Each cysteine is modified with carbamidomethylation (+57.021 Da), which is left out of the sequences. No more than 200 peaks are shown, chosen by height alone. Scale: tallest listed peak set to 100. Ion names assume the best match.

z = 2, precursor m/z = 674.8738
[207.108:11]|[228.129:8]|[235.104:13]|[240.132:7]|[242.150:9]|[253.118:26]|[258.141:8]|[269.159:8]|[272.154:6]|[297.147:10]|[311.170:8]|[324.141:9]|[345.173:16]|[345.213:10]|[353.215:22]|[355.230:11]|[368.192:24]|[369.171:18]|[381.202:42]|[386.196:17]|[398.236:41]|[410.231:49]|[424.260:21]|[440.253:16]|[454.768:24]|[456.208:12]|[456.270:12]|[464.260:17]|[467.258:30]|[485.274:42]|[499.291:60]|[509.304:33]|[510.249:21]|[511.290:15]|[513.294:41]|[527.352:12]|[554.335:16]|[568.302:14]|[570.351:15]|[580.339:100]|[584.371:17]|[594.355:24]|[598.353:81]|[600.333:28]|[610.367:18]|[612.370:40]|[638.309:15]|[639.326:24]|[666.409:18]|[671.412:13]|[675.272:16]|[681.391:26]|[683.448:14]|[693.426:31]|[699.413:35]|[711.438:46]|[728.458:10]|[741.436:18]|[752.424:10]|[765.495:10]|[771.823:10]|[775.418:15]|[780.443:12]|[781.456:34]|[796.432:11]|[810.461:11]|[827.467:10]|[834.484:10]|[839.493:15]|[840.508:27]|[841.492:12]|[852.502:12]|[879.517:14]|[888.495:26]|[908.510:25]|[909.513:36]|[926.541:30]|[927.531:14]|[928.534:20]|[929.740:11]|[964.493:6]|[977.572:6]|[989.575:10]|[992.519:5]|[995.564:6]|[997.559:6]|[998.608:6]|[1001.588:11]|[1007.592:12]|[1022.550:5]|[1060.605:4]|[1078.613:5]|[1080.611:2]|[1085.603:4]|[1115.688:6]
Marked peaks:
b3	228.129
y2-H2O	235.104
internal AVA	242.150
y2	253.118
internal SVAS	345.173
internal LIQ	355.230
b5	398.236
b6-H2O	467.258
b6	485.274
y5	510.249
b7-H2O	580.339
b7	598.353
y6	638.309
b8-H2O	693.426
b8	711.438
b9	839.493
b10-H2O	908.510
b10-NH3	909.513
b10	926.541
b11-H2O	1007.592
y10	1022.550
b12-H2O	1078.613
Best match: VGAVASLIQSVASF
Confidence: 0.99
Modified residues: none | Mass error: -5.0 ppm | Explained intensity: 34% | Bonds covered: 9 of 13 | Protein match: Carboxypeptidase Q (Cpq, Q9WVJ3) | Taxon: Mus musculus | Precursor neutral mass: 1347.733 Da | Order not shown by the fragments: V1-A3, V11-A12, S13-F14

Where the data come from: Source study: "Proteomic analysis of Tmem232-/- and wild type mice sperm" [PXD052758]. Source species: Mus musculus. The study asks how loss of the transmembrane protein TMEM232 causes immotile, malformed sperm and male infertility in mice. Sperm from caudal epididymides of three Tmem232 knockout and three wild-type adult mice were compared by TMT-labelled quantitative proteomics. Cleavage enzyme: trypsin. Instrument used: timsTOF Pro. Fragment m/z values are singly charged equivalents where a charge could be assigned, and as recorded otherwise.